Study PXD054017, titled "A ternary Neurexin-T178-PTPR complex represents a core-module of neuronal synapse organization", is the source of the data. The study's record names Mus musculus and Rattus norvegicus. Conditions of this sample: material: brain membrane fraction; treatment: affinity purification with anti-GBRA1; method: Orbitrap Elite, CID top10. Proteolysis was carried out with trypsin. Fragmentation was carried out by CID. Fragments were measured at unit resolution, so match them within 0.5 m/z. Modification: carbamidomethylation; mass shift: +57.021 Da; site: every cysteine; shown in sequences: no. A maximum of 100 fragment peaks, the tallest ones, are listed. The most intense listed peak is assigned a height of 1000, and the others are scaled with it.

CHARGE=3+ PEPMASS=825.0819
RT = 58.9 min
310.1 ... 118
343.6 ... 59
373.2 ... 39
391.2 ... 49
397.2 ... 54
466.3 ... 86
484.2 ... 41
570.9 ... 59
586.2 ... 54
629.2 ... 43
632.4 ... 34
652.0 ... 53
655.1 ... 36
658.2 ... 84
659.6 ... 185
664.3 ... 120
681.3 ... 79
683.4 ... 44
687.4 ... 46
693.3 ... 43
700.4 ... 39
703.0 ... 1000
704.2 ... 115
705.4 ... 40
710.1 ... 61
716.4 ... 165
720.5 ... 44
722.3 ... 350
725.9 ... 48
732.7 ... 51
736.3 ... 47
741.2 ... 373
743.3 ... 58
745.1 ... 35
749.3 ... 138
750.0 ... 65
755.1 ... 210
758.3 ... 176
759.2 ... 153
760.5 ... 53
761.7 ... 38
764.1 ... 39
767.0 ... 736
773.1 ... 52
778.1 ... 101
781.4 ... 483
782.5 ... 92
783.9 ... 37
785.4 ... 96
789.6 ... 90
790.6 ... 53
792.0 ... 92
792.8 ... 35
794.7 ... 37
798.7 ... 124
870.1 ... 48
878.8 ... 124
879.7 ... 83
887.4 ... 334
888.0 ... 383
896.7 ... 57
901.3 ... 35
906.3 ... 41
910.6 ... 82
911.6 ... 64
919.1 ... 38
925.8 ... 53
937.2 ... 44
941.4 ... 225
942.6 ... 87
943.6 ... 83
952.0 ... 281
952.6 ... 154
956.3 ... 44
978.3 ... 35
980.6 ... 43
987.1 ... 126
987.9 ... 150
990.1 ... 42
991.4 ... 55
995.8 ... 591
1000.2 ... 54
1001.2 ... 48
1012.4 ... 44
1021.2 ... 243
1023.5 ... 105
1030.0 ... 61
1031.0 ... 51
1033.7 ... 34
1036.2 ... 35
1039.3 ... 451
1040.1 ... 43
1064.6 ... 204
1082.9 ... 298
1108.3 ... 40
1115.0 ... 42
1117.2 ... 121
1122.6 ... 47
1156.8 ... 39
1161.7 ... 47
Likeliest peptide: (-17.03)-QVVSSSEQLQSCQTEIIELRR (99%)
Formula: C102H173N31O38S; Theoretical neutral mass: 2472.2279 Da; Mass error: -1.6 ppm; Intensity explained: 44%; Measured neutral mass: 2472.224 Da
Fragment ions: 659.6 = y10^2, 703.0 = y11^2, 767.0 = y12^2, 887.4 = y14^2, 952.0 = y15^2, 995.8 = y16^2, 664.3 = y16^3, 1039.3 = y17^2, 1082.9 = y18^2, 722.3 = y18^3, 755.1 = y19^3, 310.1 = b3, 397.2 = b4, 484.2 = b5, 700.4 = b7, 941.4 = b9, 910.6 = y7-18, 466.3 = b5-18, 942.6 = b9 iso1